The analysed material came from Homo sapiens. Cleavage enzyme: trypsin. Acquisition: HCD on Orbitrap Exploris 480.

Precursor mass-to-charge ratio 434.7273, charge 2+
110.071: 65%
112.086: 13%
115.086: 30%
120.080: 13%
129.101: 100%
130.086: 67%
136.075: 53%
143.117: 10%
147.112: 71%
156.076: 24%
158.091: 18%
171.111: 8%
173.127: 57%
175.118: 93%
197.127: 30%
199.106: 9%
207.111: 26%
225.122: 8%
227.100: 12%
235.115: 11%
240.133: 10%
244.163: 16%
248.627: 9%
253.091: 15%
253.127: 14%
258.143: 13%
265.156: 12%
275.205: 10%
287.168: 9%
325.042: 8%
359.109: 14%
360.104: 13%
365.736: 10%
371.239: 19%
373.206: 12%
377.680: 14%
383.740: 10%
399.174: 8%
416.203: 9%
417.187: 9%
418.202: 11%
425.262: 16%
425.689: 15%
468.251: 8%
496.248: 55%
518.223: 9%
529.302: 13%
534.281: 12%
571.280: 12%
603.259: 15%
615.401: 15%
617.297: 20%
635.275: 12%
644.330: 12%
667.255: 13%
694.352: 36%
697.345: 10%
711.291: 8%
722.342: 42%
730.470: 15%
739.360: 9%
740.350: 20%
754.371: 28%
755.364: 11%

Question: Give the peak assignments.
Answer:
mz,ion
147.112,y1 +K
373.206,y3 +PE
529.302,y4 +R
265.156,y4(2+)
644.330,y5 +D
225.122,b2 +(pyro)-QL
496.248,b4 +DR
248.627,b4(2+)
722.342,b6 +PE
129.101,y1-18
130.086,y1-17
258.143,y2-18
207.111,b2-18
197.127,a2
468.251,a4
112.086,R-17 immonium

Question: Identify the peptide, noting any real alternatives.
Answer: (pyro)-QLDRPEK
Reliability: fairly confident

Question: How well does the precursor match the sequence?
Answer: From the calculated m/z, 434.7298, an error of -5.7 ppm follows.

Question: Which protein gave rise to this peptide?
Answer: Chromodomain-helicase-DNA-binding protein 1 (CHD1, O14646), residues 1430 to 1436.

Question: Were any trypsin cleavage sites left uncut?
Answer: Zero missed sites.